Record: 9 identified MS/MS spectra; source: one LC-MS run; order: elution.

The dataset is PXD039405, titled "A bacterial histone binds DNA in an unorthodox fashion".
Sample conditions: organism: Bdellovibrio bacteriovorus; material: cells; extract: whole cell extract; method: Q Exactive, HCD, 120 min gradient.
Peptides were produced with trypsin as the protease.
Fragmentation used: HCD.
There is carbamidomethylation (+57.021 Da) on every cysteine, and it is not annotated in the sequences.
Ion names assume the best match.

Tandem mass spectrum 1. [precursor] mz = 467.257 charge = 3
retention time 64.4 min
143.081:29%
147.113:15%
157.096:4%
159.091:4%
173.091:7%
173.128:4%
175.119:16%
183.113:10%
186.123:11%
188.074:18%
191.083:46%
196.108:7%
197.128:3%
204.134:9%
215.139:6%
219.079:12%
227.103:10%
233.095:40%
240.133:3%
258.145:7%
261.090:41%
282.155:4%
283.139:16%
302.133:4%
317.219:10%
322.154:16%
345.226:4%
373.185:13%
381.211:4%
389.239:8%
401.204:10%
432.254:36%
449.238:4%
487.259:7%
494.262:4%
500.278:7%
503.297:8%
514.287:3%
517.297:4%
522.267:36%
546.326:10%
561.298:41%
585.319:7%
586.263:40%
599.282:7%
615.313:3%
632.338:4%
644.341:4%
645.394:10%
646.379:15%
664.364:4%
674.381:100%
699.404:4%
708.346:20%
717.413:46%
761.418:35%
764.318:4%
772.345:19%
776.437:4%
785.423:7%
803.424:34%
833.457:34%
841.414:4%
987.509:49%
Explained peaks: y1 = 147.113 | y3 = 389.239 | y4 = 517.297 | y5 = 664.364 | y6 = 761.418 | y6++ = 381.211 | y8 = 987.509 | y8++ = 494.262 | y2-H2O = 258.145 | y4-NH3 = 500.278
Suggested sequence: LNGKPEPFQLEK
Conf.: fairly high, 90%
Modified residues: none
Cleavages seen: 6 of 11
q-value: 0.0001
Likely co-fragmented peptide: MELESAVR (2+), giving y1 = 175.119 | b2 = 261.090 | y3 = 345.226 | y4 = 432.254 | y5 = 561.298 | y6 = 674.381 | y7 = 803.424

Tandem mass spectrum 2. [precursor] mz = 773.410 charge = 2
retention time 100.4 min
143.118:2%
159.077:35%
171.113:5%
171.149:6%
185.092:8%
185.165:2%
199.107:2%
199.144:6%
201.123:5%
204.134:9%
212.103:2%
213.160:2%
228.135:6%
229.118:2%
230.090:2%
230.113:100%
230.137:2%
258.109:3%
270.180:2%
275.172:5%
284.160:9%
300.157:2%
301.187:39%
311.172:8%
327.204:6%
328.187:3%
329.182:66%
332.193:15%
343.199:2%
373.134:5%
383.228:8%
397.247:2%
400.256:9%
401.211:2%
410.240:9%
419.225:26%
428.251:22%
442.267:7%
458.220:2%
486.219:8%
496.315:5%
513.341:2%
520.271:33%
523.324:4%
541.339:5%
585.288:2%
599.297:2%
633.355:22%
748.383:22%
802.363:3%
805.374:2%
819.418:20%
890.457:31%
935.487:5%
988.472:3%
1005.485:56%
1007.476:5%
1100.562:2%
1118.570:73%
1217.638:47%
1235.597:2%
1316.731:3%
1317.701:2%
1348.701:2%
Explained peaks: y2 = 204.134 | y3 = 275.172 | y4 = 332.193 | y5 = 419.225 | y6 = 520.271 | y7 = 633.355 | y8 = 748.383 | y9 = 819.418 | y10 = 890.457 | y11 = 1005.485 | y12 = 1118.570 | y13 = 1217.638 | b2 = 159.077 | b3 = 230.113 | b4 = 329.182 | b5 = 428.251 | b6 = 541.339 | y5-H2O = 401.211 | y12-H2O = 1100.562 | b3-H2O = 212.103 | b4-H2O = 311.172 | b5-H2O = 410.240 | b6-H2O = 523.324 | a4 = 301.187 | a5 = 400.256 | a6 = 513.341 | internal AV-CO = 143.118 | internal AV = 171.113 | internal VV-CO = 171.149 | internal VL-CO = 185.165 | internal VV = 199.144 | internal LD-CO = 201.123 | internal VL = 213.160 | internal GAV = 228.135 | internal LD = 229.118 | internal DAA = 258.109 | internal AVV = 270.180 | internal LDA = 300.157 | internal GAVV = 327.204 | internal VLD = 328.187 | internal DAAD = 373.134
Suggested sequence: TGAVVLDAADITSGAGK
Conf.: high, 99%
Modified residues: none
Cleavages seen: 14 of 16
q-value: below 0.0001

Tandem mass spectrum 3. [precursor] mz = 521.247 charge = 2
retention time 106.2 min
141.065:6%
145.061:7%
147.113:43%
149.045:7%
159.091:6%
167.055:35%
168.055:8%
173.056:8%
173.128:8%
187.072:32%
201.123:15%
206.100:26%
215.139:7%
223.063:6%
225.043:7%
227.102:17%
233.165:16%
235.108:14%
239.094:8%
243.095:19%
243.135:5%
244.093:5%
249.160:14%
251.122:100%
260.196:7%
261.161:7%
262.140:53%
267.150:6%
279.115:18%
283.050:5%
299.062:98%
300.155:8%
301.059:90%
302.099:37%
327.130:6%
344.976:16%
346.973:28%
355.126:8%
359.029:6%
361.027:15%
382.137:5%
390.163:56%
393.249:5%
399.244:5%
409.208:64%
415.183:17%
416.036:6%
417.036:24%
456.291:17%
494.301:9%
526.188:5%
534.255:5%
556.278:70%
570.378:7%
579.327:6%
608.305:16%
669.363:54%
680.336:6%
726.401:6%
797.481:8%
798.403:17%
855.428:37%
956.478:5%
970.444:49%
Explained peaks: y1 = 147.113 | y2 = 262.140 | y3 = 409.208 | y4 = 556.278 | y5 = 669.363 | y6 = 798.403 | y7 = 855.428 | y8 = 970.444 | b2 = 187.072 | b3 = 244.093 | b4-H2O = 355.126 | internal GEL = 300.155 | internal DGE = 302.099 | internal DGEL = 415.183
Suggested sequence: ADGELFFDK
Conf.: high, 99%
Modified residues: none
Cleavages seen: 8 of 8
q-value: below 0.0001

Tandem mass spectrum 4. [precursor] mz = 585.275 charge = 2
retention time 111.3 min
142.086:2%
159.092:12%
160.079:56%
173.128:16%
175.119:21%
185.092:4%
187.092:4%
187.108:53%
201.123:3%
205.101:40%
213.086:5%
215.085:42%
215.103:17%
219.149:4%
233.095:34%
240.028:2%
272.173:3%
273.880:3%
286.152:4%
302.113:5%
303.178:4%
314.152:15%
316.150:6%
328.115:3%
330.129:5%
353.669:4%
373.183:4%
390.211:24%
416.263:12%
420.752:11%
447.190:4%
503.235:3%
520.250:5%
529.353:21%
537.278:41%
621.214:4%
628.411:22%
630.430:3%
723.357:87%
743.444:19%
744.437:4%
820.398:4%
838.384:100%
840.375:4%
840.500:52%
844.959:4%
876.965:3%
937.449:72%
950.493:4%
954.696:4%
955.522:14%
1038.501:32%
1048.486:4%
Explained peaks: y1 = 175.119 | y2 = 303.178 | y3 = 390.211 | y4 = 537.278 | y5 = 723.357 | y6 = 838.384 | y7 = 937.449 | y8 = 1038.501 | b2 = 233.095 | b4 = 447.190 | y2-NH3 = 286.152 | y3-NH3 = 373.183 | y4-NH3 = 520.250 | y5-NH3++ = 353.669 | b2-H2O = 215.085 | b3-H2O = 314.152 | a2 = 205.101 | internal TV-CO = 173.128 | internal TV = 201.123 | internal DW = 302.113 | internal TVD = 316.150 | immonium W = 159.092
Suggested sequence: MTVDWFSQR
Conf.: high, 99%
Modified residues: none
Cleavages seen: 8 of 8
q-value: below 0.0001
Likely co-fragmented peptide: DVDPDVLLQR (2+), giving b2 = 215.103 | b3 = 330.129 | y3 = 416.263 | y5 = 628.411 | y6 = 743.444 | y8 = 955.522

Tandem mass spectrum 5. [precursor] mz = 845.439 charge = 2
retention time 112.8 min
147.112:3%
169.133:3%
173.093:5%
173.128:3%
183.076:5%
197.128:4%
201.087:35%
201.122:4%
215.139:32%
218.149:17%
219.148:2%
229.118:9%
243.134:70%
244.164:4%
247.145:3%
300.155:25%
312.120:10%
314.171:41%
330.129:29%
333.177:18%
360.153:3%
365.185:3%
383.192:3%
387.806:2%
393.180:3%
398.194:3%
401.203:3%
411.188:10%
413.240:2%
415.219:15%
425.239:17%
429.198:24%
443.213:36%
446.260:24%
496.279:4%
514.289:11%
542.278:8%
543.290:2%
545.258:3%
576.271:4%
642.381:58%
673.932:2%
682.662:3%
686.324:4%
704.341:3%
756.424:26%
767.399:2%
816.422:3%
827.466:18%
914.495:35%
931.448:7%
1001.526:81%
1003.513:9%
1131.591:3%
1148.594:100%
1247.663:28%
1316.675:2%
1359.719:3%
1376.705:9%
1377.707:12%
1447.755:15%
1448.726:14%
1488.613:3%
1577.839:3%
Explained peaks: y1 = 147.112 | y2 = 218.149 | y3 = 333.177 | y4 = 446.260 | y6 = 642.381 | y7 = 756.424 | y8 = 827.466 | y9 = 914.495 | y10 = 1001.526 | y11 = 1148.594 | y12 = 1247.663 | y13 = 1376.705 | b2 = 243.134 | b3 = 314.171 | b4 = 443.213 | b5 = 542.278 | y2-NH3 = 201.122 | a2 = 215.139 | a4 = 415.219 | a5 = 514.289 | internal PV-CO = 169.133 | internal EA-CO = 173.093 | internal EA-H2O = 183.076 | internal PV = 197.128 | internal EA = 201.087 | internal VF-CO = 219.148 | internal EV = 229.118 | internal VF = 247.145 | internal AEV = 300.155 | internal EAE-H2O = 312.120 | internal EAE = 330.129 | internal SSAN = 360.153 | internal FSSA = 393.180 | internal PVLD = 425.239 | internal EAEV = 429.198 | internal PVLDA = 496.279 | y13 M+1 = 1377.707
Suggested sequence: IEAEVFSSANPVLDAK
Conf.: high, 99%
Modified residues: none
Cleavages seen: 13 of 15
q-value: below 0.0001

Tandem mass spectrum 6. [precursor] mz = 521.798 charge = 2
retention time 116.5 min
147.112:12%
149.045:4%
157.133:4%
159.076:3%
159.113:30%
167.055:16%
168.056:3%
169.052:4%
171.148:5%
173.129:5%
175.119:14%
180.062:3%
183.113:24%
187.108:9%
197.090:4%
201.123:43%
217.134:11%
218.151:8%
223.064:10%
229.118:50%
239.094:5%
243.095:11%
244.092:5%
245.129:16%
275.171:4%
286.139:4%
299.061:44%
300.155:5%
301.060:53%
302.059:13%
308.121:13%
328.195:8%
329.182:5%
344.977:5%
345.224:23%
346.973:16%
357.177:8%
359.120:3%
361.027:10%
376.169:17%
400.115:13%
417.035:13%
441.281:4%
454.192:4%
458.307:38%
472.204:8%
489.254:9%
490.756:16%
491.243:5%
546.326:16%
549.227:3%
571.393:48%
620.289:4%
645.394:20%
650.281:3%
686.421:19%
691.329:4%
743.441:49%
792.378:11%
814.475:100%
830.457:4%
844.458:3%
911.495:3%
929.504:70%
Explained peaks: y1 = 175.119 | y3 = 345.224 | y4 = 458.307 | y5 = 571.393 | y6 = 686.421 | y7 = 743.441 | y8 = 814.475 | y9 = 929.504 | b2 = 229.118 | b3 = 300.155 | b4 = 357.177 | b5 = 472.204 | y3-NH3 = 328.195 | y4-NH3 = 441.281 | y9-H2O = 911.495 | b5-H2O = 454.192 | a2 = 201.123 | a4 = 329.182 | internal DAG = 244.092 | internal GDI = 286.139 | internal DAGD = 359.120
Suggested sequence: LDAGDIIGIR
Conf.: high, 99%
Modified residues: none
Cleavages seen: 8 of 9
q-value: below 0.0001

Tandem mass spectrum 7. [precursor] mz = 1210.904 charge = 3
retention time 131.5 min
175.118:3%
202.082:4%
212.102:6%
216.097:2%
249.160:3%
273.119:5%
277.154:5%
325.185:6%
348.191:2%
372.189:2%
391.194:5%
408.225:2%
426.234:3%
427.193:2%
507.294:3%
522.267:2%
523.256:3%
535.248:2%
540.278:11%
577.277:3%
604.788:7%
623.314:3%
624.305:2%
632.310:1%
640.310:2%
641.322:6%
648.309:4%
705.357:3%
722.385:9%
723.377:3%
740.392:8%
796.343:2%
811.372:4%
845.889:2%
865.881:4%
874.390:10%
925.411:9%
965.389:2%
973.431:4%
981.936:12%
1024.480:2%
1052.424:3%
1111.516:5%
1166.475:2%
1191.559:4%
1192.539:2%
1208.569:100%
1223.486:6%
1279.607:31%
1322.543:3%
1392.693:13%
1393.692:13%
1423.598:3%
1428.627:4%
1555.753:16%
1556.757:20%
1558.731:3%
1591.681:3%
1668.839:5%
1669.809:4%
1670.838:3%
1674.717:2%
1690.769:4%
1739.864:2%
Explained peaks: y1 = 175.118 | y3 = 391.194 | y4 = 577.277 | y5 = 648.309 | y6 = 811.372 | y7 = 925.411 | y8 = 1024.480 | y9 = 1111.516 | y10 = 1208.569 | y10++ = 604.788 | y11 = 1279.607 | y11++ = 640.310 | y12 = 1392.693 | y13 = 1555.753 | y14 = 1668.839 | y15 = 1739.864 | b2 = 216.097 | b4 = 427.193 | b5 = 540.278 | b6 = 641.322 | b7 = 740.392 | b14 = 1428.627 | b15 = 1591.681 | b16 = 1690.769 | b5-H2O = 522.267 | b5-NH3 = 523.256 | b6-H2O = 623.314 | b6-NH3 = 624.305 | b7-H2O = 722.385 | b7-NH3 = 723.377 | internal NS = 202.082 | internal NP = 212.102 | internal IY-CO = 249.160 | internal NSA = 273.119 | internal IY = 277.154 | internal PNL = 325.185 | internal AIY = 348.191 | internal TVGN = 372.189 | internal PNLT = 426.234 | y12 M+1 = 1393.692 | y13 M+1 = 1556.757
Suggested sequence: TNPNLTVGNSADDEYVSNAIYLAPSVNYAWSER
Conf.: high, 99%
Modified residues: none
Cleavages seen: 22 of 32
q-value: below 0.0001

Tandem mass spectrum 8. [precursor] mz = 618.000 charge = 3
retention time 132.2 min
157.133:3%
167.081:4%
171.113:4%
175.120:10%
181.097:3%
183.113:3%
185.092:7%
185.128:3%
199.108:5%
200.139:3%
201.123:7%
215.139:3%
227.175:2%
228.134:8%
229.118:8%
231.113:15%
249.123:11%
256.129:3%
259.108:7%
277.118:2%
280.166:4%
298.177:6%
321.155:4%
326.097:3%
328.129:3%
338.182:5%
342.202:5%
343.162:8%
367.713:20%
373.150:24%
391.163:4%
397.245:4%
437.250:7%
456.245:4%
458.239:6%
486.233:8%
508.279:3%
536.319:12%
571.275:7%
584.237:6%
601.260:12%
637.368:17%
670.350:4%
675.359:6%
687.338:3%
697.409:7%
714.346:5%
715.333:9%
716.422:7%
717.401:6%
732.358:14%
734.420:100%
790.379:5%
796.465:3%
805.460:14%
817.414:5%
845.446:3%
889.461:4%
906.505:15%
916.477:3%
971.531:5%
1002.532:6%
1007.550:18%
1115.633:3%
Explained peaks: y1 = 175.120 | y2 = 338.182 | y3 = 437.250 | y4 = 536.319 | y5 = 637.368 | y6 = 734.420 | y6++ = 367.713 | y7 = 805.460 | y8 = 906.505 | y9 = 1007.550 | b2 = 277.118 | b3 = 391.163 | b6 = 732.358 | b7 = 845.446 | y2-NH3 = 321.155 | y6-NH3 = 717.401 | b2-H2O = 259.108 | b3-H2O = 373.150 | b4-H2O = 486.233 | b5-H2O = 601.260 | b6-H2O = 714.346 | b6-NH3 = 715.333 | a2 = 249.123 | internal PT-CO = 171.113 | internal PT-H2O = 181.097 | internal TV-H2O = 183.113 | internal PT = 199.108 | internal NL-CO = 200.139 | internal TV = 201.123 | internal IT = 215.139 | internal LI = 227.175 | internal NL = 228.134 | internal LD = 229.118 | internal PTV-H2O = 280.166 | internal PTV = 298.177 | internal LDL = 342.202 | internal NLD = 343.162 | internal PTVV = 397.245 | internal NLDL = 456.245
Suggested sequence: EFNLDLITTAPTVVYR
Conf.: high, 99%
Modified residues: none
Cleavages seen: 12 of 15
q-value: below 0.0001

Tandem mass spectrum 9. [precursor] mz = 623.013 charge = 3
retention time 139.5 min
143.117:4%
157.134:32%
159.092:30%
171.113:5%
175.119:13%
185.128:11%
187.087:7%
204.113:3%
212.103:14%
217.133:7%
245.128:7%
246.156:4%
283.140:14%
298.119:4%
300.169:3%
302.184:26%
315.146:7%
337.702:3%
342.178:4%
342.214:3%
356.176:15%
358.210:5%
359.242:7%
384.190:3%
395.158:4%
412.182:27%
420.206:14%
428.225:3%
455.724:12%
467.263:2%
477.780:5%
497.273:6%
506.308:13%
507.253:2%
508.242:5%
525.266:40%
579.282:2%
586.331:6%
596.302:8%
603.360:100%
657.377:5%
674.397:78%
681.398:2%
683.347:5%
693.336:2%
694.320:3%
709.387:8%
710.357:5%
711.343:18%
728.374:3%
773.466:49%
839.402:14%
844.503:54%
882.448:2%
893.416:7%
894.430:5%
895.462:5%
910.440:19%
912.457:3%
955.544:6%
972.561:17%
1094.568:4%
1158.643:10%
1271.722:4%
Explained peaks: y1 = 175.119 | y2 = 246.156 | y3 = 359.242 | y4 = 506.308 | y5 = 603.360 | y5++ = 302.184 | y6 = 674.397 | y6++ = 337.702 | y7 = 773.466 | y8 = 844.503 | y9 = 972.561 | y10 = 1158.643 | y11 = 1271.722 | b2 = 185.128 | b5 = 467.263 | b6 = 596.302 | b7 = 709.387 | b8 = 895.462 | b10 = 1094.568 | y3-NH3 = 342.214 | y5-NH3 = 586.331 | y6-NH3 = 657.377 | y9-NH3 = 955.544 | b6-NH3 = 579.282 | a2 = 157.134 | internal AV-CO = 143.117 | internal AV = 171.113 | internal PN = 212.103 | internal PF-CO = 217.133 | internal PF = 245.128 | internal PNA = 283.140 | internal LW = 300.169 | internal WQ = 315.146 | internal PFL = 358.210 | internal PNAE = 412.182 | internal PNAEL = 525.266 | internal PNAELW = 711.343 | immonium W = 159.092
Suggested sequence: ALPNAELWQAVAPFLAR
Conf.: high, 99%
Modified residues: none
Cleavages seen: 13 of 16
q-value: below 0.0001